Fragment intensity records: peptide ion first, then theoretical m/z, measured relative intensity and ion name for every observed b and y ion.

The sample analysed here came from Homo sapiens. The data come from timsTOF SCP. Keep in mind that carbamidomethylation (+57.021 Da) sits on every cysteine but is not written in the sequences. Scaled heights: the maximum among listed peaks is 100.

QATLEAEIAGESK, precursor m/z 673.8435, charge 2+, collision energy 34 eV
363.187 | 100 y3
491.246 | 81 y5
604.330 | 78 y6
933.452 | 61 y9
804.410 | 54 y8
1046.536 | 47 y10
1147.584 | 41 y11

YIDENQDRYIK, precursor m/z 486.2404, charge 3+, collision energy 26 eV
590.783 | 100 y9 2+
533.270 | 65 y8 2+
468.749 | 56 y7 2+
647.325 | 54 y10 2+
694.388 | 44 y5
936.490 | 36 y7
822.447 | 34 y6
1034.454 | 34 b8
521.224 | 33 b4
579.361 | 23 y4

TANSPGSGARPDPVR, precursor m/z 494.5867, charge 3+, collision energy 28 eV
554.797 | 100 y11 2+
655.334 | 48 y13 2+
371.240 | 35 y3
506.270 | 33 y10 2+
690.853 | 31 y14 2+
598.313 | 30 y12 2+
287.135 | 29 b3
374.167 | 28 b4
528.241 | 24 b6
477.759 | 24 y9 2+
583.320 | 18 y5
739.421 | 13 y6

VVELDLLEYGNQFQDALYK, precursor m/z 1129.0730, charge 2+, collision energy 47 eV
1475.680 | 100 y12
884.451 | 84 y7
556.298 | 79 b5
669.382 | 77 b6
1074.572 | 69 b9
441.271 | 60 b4
310.176 | 43 y2
1012.510 | 37 y8
782.466 | 35 b7
328.187 | 32 b3
911.508 | 31 b8
494.297 | 16 y4

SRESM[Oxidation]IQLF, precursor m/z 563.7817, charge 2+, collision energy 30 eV
720.334 | 100 b6
279.170 | 73 y2
373.183 | 70 b3
961.477 | 69 b8
607.250 | 62 b5
848.393 | 45 b7
460.215 | 16 b4

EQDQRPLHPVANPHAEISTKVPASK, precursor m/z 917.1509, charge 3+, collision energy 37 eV
501.303 | 100 y5
1004.491 | 59 b8
682.880 | 58 y13 2+
402.235 | 57 y4
867.432 | 42 b7
657.295 | 6 b5

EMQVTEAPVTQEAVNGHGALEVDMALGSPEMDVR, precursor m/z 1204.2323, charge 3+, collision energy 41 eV
746.350 | 100 y6
1205.565 | 99 y11
1074.525 | 61 y10
718.308 | 60 b6
789.345 | 43 b7
1414.652 | 31 b13

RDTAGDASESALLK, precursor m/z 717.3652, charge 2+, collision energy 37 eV
260.197 | 100 y2
1174.533 | 81 b12
373.281 | 74 y3
444.318 | 61 y4
1061.449 | 57 b11
1287.618 | 41 b13
933.489 | 38 y9
990.412 | 13 b10
373.183 | 6 b3